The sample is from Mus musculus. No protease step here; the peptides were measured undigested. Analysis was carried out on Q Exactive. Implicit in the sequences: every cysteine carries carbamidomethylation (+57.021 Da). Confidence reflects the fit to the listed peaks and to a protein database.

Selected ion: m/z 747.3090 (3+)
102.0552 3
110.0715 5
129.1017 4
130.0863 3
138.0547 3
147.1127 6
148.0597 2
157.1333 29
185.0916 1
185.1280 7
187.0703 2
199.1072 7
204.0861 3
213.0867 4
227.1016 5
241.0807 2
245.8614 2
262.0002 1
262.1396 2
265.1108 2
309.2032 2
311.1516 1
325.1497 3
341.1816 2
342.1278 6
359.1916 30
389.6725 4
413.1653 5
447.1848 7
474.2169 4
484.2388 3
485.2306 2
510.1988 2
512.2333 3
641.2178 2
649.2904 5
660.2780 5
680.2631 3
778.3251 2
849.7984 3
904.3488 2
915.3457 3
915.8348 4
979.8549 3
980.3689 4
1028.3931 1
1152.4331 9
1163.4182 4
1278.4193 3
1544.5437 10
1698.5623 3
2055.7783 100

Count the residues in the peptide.
Peptide length = 21 residues.

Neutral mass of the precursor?
First m/z − 1.00728, then × 3: 2238.905 Da.

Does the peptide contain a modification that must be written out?
The answer is no.

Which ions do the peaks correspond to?
E immonium 102.0552; H immonium 110.0715; y1-H2O 129.1017; y1-NH3 130.0863; y1 147.1127; a2 157.1333; int. DP-CO 185.0916; b2 185.1280; int. DA 187.0703; int. PE-CO 199.1072; int. DP 213.0867; int. PE 227.1016; y2 262.1396; y3-H2O 341.1816; int. PED 342.1278; y3 359.1916; int. PEDA 413.1653; y4 474.2169; y9++ 510.1988; int. PEDAV 512.2333; int. PEDAVH 649.2904; y6 660.2780; y8 904.3488; y17++ 915.3457; y18++ 979.8549; y19++ 1028.3931; y11 1163.4182; y14 1544.5437; y19 2055.7783

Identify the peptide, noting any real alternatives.
* AIPEDAVHEDSGDEDGEDPDK (prob. 99%)